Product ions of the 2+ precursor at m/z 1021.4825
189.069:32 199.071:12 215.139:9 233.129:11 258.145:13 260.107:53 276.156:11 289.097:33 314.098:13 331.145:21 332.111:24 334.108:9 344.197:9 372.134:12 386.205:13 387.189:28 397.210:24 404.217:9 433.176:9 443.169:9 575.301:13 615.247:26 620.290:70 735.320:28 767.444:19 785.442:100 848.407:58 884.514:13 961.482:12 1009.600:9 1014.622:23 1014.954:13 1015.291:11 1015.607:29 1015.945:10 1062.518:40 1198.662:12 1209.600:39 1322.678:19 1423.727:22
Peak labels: y2 276.16 | y3 404.22 | y5 620.29 | y6 735.32 | y7 848.41 | y8 961.48 | y9 1062.52 | y10 1209.60 | y11 1322.68 | y12 1423.73 | b2 189.07 | b3 260.11 | b4 331.15 | y2-H2O 258.15 | y3-H2O 386.21 | y3-NH3 387.19 | int TL 215.14 | int C(+57.02)Q 289.10 | int DSE-H2O 314.10 | int DSE 332.11
Match: GMAAC(+57.02)QTLFTILDSEQEK (prob. 0.99)
Mods: carbamidomethylation on C5; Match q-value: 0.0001; Precursor neutral mass: 2040.950 Da; Residues the ladder does not order: G1-M2, C5-Q6, S14-E15, E17-K18

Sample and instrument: Sample details: organism: Escherichia coli prey with Bdellovibrio bacteriovorus predator; strain: B. bacteriovorus HD100 Δbd0875 on E. coli S17-1; material: empty bdelloplasts enriched by Percoll gradient; genotype: predator deletion of bd0875 (MIDAS adhesin). The peptides come from proteins digested with trypsin. MS/MS on Q Exactive, fragmentation by HCD.